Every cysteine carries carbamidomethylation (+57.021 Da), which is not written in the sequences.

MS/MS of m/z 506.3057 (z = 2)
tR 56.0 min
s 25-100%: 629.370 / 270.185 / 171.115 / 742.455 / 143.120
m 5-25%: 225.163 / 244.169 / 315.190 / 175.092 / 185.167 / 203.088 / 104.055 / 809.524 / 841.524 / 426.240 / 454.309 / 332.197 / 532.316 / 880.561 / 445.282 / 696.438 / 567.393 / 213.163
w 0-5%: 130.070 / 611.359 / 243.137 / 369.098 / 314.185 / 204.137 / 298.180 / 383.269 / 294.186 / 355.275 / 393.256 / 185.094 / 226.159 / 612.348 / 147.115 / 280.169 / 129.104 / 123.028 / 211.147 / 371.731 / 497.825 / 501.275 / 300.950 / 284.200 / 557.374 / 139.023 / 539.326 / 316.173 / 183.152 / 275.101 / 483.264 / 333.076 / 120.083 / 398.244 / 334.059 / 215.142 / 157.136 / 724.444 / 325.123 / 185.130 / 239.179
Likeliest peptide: MALELPLPK
ID confidence: confident
Modifications: none
Formula: C47H82N10O12S
Monoisotopic mass: 1010.5834 Da
Precursor error: +13.2 ppm
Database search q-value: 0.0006
From protein: Methionine--tRNA ligase (metG, A0AAW8R6U2)
Position in protein: 287-295
Taxon: Carnobacterium divergens
Observed mass: 1010.597 Da
Order not fixed by the main ion series: P6-L7
Annotation: y2 244.17, a2 175.09, b2 203.09, immonium M 104.06, y7 809.52, y4 454.31, y8 880.56, y6 696.44, y5 567.39, y2-H2O 226.16, y1 147.12, y1-H2O 129.10, y5++ 284.20, b3 316.17

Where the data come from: For digestion, trypsin was used. Instrument and fragmentation method: Q Exactive HF-X, HCD.